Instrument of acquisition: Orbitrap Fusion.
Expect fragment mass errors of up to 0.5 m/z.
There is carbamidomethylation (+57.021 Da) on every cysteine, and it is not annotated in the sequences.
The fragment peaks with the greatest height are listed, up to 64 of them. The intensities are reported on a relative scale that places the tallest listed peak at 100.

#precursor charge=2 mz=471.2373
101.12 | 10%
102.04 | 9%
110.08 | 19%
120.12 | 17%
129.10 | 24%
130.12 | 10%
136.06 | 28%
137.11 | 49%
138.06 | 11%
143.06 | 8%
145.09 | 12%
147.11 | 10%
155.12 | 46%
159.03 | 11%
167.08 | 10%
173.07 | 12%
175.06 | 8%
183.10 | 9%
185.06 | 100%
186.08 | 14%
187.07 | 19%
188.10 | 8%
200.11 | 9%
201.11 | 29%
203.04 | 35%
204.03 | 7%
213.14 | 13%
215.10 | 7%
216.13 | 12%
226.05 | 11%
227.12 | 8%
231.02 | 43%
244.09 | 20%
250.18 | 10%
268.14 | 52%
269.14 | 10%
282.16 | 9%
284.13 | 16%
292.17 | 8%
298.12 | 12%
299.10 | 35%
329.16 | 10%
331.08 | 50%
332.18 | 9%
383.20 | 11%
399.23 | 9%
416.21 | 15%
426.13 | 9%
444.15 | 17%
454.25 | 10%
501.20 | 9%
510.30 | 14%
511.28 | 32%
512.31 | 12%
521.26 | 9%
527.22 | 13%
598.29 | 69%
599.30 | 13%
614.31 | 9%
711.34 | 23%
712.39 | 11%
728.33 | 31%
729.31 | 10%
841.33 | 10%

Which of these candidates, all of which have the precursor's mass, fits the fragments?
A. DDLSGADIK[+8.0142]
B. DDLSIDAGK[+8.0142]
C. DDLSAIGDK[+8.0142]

(A)
b and y ion matches: 8 for A, 6 for B and 5 for C.

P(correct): 99%
Assigned peaks:
- y1-18, 137.11
- y1, 155.12
- a2, 203.04
- b2, 231.02
- y2-18, 250.18
- y2, 268.14
- y3, 383.20
- y4, 454.25
- y5, 511.28
- y5 iso1, 512.31
- y6, 598.29
- y6 iso1, 599.30
- y7, 711.34
- y7 iso1, 712.39